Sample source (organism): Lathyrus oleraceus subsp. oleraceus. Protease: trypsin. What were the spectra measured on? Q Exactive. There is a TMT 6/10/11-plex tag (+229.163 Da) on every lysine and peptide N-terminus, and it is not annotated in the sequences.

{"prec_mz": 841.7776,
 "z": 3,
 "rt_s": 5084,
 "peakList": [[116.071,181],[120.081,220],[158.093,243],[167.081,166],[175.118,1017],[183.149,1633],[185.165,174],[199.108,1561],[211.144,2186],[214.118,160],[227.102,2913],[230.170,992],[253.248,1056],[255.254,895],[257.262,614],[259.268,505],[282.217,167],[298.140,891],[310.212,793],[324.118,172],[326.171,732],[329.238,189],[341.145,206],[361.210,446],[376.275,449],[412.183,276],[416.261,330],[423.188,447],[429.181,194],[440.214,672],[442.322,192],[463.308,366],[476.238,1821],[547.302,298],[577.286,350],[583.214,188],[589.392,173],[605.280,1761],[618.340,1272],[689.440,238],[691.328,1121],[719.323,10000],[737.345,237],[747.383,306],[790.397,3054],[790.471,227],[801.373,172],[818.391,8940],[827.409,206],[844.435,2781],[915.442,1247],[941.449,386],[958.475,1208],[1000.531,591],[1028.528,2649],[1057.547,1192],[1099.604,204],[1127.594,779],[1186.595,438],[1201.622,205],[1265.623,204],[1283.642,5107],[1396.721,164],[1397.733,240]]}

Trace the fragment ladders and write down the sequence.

The precursor appears at m/z 841.7776 with charge 3+; its neutral mass is 2522.311 Da.

Start at 19.018 (water plus a proton) and follow the y series from the C-terminus:
y1 175.118: +156.100 = R
y? 416.261: +241.143 = a gap consistent with L/I + Q
y? 547.302: +131.041 = M
y? 618.340: +71.038 = A
y? 747.383: +129.043 = E
y? 844.435: +97.052 = P
y? 958.475: +114.040 = N
y? 1057.547: +99.072 = V
y? 1186.595: +129.048 = E
y? 1283.642: +97.047 = P
y? 1396.721: +113.079 = L/I
The whole peptide (MH+) lies 1126.60 above the last y ion, matching a gap of unknown composition

b ions read from the N-terminal end; the starting point is a proton (1.007):
b1 361.210: +360.203 = M with the terminal +229.16
b2 476.238: +115.028 = D
b3 605.280: +129.042 = E
b4 719.323: +114.043 = N
b5 818.391: +99.068 = V
b6 915.442: +97.051 = P
b7 1028.528: +113.086 = L/I
b8 1127.594: +99.066 = V

From these steps alone: MDENVPLVLPEVNPEAM[gap 241.143]R. L is written for L/I.

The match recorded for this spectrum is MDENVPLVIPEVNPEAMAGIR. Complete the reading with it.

The gap of 241.143 is AGI, calculated 241.143.
The peptide's calculated mass is 2522.308 Da.

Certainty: very strong, 99%
Identified fragments:
y1-NH3 158.093
y1 175.118
int. PL-CO 183.149
int. PE-CO 199.108
int. PL 211.144
int. NV 214.118
int. PE 227.102
intact tag 230.170
int. PEA 298.140
int. VPL 310.212
int. PEV 326.171
int. NPE 341.145
b1 361.210
int. NPEA 412.183
y4 416.261
int. PEAM 429.181
int. ENVP 440.214
b2 476.238
y5 547.302
a3 577.286
b3 605.280
y6 618.340
a4 691.328
b4 719.323
y7 747.383
a5 790.397
b5-NH3 801.373
b5 818.391
y8-NH3 827.409
y8 844.435
b6 915.442
y9-NH3 941.449
y9 958.475
a7 1000.531
b7 1028.528
y10 1057.547
a8 1099.604
b8 1127.594
y11 1186.595
y12-H2O 1265.623
y12 1283.642
y13 1396.721
y13 isotope 1397.733